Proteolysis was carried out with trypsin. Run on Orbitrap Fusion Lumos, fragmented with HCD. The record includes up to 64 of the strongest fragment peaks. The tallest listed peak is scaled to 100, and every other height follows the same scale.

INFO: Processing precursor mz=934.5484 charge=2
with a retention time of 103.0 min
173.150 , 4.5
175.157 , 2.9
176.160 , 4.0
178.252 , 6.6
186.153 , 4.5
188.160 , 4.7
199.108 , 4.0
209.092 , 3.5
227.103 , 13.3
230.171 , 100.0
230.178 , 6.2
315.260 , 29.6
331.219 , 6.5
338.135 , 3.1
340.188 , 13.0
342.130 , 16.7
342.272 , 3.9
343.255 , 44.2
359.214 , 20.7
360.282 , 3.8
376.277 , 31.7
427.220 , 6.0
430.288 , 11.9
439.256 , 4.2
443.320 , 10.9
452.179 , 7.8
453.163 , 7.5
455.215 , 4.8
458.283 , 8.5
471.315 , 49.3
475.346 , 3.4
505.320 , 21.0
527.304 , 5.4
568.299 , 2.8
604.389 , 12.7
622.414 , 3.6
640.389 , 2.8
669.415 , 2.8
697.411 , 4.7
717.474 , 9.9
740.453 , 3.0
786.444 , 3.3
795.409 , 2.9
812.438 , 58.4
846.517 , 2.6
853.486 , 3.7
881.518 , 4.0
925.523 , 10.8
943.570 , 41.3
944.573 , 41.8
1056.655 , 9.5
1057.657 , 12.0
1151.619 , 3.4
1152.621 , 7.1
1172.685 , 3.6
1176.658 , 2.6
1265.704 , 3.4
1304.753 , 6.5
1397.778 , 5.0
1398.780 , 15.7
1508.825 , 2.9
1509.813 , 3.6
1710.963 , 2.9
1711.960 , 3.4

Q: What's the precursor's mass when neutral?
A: It comes to 1867.082 Da, via (m/z − 1.00728) × 2.

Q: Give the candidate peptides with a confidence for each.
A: (tmt)-IQPEDIPELVEK(tmt)
ID confidence: 99%

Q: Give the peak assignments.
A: [(376.277, "y1"), (505.320, "y2"), (604.389, "y3"), (717.474, "y4"), (846.517, "y5"), (943.570, "y6"), (1056.655, "y7"), (1397.778, "y10"), (343.255, "b1"), (471.315, "b2"), (697.411, "b4"), (812.438, "b5"), (925.523, "b6"), (1151.619, "b8"), (795.409, "b5-NH3"), (315.260, "a1"), (443.320, "a2"), (669.415, "a4"), (199.108, "int PE-CO"), (209.092, "int PE-H2O"), (227.103, "int PE"), (340.188, "int IPE"), (342.130, "int PED"), (439.256, "int PELV"), (455.215, "int PEDI"), (568.299, "int PELVE"), (230.171, "intact tag"), (944.573, "y6 M+1"), (1057.657, "y7 M+1")]

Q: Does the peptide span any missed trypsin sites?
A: No, none.

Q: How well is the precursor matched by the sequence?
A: Error in ppm: +6.1 (calculated m/z 934.5427).